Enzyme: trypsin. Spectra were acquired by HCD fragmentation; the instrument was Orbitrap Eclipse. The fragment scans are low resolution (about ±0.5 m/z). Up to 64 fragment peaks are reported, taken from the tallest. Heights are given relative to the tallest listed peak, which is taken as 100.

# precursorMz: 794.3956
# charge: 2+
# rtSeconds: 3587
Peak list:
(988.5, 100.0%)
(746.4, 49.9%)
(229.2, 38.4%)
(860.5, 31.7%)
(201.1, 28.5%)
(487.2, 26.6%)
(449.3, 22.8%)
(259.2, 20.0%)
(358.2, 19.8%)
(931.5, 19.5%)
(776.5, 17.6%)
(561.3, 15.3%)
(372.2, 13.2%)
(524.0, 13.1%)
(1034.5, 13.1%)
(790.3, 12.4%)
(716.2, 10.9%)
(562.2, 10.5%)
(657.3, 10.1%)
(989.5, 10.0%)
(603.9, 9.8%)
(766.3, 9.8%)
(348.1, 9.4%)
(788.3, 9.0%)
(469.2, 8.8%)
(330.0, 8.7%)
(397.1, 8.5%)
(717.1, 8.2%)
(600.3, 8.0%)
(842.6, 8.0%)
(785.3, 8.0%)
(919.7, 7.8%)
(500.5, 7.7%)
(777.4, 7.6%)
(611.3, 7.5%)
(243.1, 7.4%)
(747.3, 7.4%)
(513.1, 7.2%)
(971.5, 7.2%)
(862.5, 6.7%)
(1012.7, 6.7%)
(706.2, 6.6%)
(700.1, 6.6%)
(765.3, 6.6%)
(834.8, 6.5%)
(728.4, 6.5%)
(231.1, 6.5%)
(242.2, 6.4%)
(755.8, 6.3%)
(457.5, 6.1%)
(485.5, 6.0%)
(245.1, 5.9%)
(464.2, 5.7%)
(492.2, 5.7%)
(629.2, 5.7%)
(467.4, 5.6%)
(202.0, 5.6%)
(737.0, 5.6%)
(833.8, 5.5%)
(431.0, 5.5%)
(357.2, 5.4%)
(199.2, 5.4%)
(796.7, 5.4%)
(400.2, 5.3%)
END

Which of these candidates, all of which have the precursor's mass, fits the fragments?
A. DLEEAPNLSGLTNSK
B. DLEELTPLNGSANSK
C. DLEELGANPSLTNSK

C.

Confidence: very high, 99%
Peak annotations:
| m/z | ion |
|---|---|
| 201.1 | a2 |
| 229.2 | b2 |
| 348.1 | y3 |
| 358.2 | b3 |
| 449.3 | y4 |
| 469.2 | b4-H2O |
| 487.2 | b4 |
| 600.3 | b5 |
| 629.2 | a6 |
| 657.3 | b6 |
| 737.0 | y14²⁺ |
| 746.4 | y7 |
| 747.3 | y7 M+1 |
| 860.5 | y8 |
| 931.5 | y9 |
| 971.5 | y10-NH3 |
| 988.5 | y10 |
| 989.5 | y10 M+1 |